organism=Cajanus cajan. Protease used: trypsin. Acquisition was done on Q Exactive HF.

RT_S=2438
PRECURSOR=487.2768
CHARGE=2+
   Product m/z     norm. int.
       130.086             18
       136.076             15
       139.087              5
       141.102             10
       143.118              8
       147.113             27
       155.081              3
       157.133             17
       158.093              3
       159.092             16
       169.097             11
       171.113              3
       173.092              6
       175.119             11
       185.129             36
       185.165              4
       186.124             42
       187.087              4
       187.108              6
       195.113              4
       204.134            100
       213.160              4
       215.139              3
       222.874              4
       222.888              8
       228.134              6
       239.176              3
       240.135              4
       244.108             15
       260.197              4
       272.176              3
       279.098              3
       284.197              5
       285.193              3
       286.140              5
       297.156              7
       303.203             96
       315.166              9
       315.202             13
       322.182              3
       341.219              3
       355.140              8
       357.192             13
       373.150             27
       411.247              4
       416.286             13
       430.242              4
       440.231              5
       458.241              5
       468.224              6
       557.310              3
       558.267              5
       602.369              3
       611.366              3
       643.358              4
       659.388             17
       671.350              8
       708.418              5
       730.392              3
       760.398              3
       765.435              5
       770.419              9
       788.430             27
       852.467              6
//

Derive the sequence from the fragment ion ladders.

The precursor is at m/z 487.2768, its charge is 2+, and its neutral mass is 972.539 Da.

Reading the y ions from the C-terminus, with water plus a proton (19.018) as the start:
y1 147.113: +128.095 = K
y2 204.134: +57.021 = G
y3 303.203: +99.069 = V
y4 416.286: +113.083 = L/I
y5 602.369: +186.083 = W
y6 659.388: +57.019 = G
y7 788.430: +129.042 = E
Step from the final y ion to the whole peptide (MH+): 185.12 = tentatively G + K, order unknown

Start at 1.007 (a proton) and follow the b series from the N-terminus:
b2 186.124: +185.117 = tentatively G + K, order unknown
b3 315.166: +129.042 = E
b5 558.267: +243.101 = tentatively D + Q, or E + N, or G + W, order unknown
b6 671.350: +113.083 = L/I
b7 770.419: +99.069 = V
Subtract the last b ion from the whole peptide (MH+, less water): 185.12 = tentatively G + K, order unknown

Reading, N- to C-terminus: [185.117]EGWLVGK (unresolved stretches are given as masses). Leu and Ile weigh the same, so both are written L.

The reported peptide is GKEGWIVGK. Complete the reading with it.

The gap of 185.117 is GK, calculated 185.116.
Whole peptide: calculated 972.539 Da, measured 972.539.

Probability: 0.99
Identified fragments: 147.113 -> y1; 204.134 -> y2; 303.203 -> y3; 416.286 -> y4; 602.369 -> y5; 659.388 -> y6; 788.430 -> y7; 186.124 -> b2; 315.166 -> b3; 558.267 -> b5; 671.350 -> b6; 770.419 -> b7; 130.086 -> y1-NH3; 187.108 -> y2-NH3; 285.193 -> y3-H2O; 169.097 -> b2-NH3; 297.156 -> b3-H2O; 643.358 -> a6; 185.165 -> internal IV-CO; 213.160 -> internal IV; 244.108 -> internal GW; 355.140 -> internal EGW-H2O; 357.192 -> internal GWI; 373.150 -> internal EGW; 159.092 -> immonium W